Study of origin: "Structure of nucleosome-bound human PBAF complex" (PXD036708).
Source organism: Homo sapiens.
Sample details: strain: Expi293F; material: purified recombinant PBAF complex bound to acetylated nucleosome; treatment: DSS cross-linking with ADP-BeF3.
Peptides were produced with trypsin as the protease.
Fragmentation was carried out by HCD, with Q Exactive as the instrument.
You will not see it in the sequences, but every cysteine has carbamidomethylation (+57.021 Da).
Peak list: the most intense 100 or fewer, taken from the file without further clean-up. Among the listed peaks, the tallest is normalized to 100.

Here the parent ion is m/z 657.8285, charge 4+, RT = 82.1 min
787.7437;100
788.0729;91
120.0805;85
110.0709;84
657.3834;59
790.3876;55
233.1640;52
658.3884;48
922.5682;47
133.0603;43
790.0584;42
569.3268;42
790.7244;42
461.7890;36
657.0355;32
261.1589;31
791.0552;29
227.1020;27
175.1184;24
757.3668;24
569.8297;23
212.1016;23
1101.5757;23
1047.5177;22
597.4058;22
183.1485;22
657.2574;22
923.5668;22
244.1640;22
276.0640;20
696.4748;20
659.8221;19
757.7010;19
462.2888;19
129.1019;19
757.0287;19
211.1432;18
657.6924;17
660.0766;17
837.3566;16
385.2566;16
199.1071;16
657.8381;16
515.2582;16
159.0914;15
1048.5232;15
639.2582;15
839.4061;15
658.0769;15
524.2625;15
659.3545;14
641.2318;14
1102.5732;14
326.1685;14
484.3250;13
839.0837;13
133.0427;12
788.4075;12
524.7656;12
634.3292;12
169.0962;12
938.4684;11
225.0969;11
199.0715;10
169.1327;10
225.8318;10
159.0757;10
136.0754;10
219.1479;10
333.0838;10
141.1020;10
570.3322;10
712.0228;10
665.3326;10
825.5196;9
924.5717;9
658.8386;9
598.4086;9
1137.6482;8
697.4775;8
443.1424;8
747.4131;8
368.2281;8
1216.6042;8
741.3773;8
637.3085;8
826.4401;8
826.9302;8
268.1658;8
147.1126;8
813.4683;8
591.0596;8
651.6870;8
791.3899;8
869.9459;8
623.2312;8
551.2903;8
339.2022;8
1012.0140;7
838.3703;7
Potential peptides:
- IFVN[+0.9840]GCWVGIHKDPEQLMNTLR | 70%
Fragment annotation:
- y1, 175.1184
- y5, 634.3292
- y6, 747.4131
- y9, 1101.5757
- y9(2+), 551.2903
- y10, 1216.6042
- y12(2+), 741.3773
- y14(2+), 826.4401
- y19(3+), 757.0287
- y20(3+), 790.0584
- y21(3+), 839.0837
- b2, 261.1589
- b5-NH3, 515.2582
- a2, 233.1640
- internal N[+0.9840]GC, 333.0838
- immonium H, 110.0709
- immonium F, 120.0805
- immonium C(cam), 133.0427
- immonium W, 159.0914
- y19(3+)+i, 757.3668
- y19(3+)+2i, 757.7010
- y20(3+)+i, 790.3876
- y20(3+)+2i, 790.7244
- y20(3+)+3i, 791.0552
- y9+i, 1102.5732